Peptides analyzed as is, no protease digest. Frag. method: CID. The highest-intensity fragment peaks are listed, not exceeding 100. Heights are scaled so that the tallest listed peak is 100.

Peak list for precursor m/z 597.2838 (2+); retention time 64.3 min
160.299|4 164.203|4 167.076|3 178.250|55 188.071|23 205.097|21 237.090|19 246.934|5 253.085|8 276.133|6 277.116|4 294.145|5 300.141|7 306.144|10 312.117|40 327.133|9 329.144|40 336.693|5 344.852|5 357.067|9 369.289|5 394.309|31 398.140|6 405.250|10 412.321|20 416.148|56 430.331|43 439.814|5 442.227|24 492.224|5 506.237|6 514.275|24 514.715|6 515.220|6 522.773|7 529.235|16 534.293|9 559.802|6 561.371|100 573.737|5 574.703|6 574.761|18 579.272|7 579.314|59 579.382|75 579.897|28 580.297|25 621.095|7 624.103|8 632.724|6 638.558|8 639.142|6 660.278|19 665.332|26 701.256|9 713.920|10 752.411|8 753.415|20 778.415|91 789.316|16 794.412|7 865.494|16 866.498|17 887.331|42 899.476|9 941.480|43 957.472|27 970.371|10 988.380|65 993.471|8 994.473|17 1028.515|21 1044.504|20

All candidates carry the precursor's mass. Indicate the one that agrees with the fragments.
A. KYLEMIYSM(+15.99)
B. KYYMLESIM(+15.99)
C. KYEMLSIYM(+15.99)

It is A, KYLEMIYSM(+15.99).

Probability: 99%
Marked peaks:
- y2, 253.085
- y3, 416.148
- y4, 529.235
- y5, 660.278
- y6, 789.316
- b3, 405.250
- b4, 534.293
- b5, 665.332
- b6, 778.415
- b7, 941.480
- b8, 1028.515
- y3-H2O, 398.140
Looks chimeric with: SESHMEWTW [z=2] - y1 205.097, y2 306.144, y3 492.224, b6 701.256, b7 887.331, b8 988.380